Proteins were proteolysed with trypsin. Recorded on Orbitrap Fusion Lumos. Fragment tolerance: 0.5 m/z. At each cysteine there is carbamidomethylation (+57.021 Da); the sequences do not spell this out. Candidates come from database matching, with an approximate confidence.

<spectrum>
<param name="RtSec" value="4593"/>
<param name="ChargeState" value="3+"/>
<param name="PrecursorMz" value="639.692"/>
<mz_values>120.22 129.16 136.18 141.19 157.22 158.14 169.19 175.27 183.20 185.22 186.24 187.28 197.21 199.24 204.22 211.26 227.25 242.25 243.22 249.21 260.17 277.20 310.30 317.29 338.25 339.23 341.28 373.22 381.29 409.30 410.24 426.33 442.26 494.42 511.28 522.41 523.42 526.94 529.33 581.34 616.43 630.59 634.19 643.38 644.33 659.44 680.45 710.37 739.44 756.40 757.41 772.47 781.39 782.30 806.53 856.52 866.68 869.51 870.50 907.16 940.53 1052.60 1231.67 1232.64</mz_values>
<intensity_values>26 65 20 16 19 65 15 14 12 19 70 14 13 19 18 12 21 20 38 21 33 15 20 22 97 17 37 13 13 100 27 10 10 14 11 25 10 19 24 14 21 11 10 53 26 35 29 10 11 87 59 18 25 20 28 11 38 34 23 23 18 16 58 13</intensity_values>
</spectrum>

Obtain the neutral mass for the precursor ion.
The expression (m/z − 1.00728) × 3 evaluates to 1916.054 Da.

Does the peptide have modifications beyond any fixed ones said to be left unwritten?
No, nothing to report.

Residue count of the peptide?
It contains 20 residues.

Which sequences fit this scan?
- NAGMALKPGGTLFGATILGK, near certain

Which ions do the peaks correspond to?
Imm-F 120.22; y1-H2O 129.16; a2 158.14; b2-NH3 169.19; b2 or y2-H2O 186.24; y2 204.22; b3 243.22; y3 317.29; y10++ 511.28; y13++ 616.43; y7 659.44; y14++ 680.45; y16++ 772.47; y8 806.53; y18++ 866.68; y13 1231.67; y13 iso1 1232.64

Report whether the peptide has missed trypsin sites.
It has none.

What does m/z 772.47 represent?
That's y16++ at m/z 772.47, in other words the last 16 residues (ALKPGGTLFGATILGK), charge 2+.